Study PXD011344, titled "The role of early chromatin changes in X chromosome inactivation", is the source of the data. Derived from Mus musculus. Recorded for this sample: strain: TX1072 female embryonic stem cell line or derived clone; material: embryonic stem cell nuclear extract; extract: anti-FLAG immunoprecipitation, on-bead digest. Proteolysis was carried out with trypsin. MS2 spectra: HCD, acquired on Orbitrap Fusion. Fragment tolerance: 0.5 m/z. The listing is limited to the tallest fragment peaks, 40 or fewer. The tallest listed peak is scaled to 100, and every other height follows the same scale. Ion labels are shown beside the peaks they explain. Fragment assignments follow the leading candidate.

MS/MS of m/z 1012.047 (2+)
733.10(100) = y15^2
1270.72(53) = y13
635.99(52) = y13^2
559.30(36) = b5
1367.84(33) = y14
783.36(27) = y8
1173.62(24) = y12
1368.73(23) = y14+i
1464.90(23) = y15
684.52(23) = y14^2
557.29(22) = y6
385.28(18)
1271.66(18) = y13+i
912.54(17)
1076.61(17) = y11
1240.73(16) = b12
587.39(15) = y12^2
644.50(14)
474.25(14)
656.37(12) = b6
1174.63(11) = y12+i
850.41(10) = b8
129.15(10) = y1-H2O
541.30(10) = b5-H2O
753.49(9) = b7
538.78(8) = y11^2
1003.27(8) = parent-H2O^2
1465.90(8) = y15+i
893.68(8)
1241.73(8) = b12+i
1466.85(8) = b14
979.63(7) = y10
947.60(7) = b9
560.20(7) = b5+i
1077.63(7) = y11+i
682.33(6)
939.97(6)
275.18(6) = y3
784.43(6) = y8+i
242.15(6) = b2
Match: LKSTEPPPPPPVPEPANAGK
ID confidence: firm, 99%
Molecular formula: C92H147N23O28; Calculated mass: 2022.0786 Da; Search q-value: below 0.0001; Observed mass: 2022.079 Da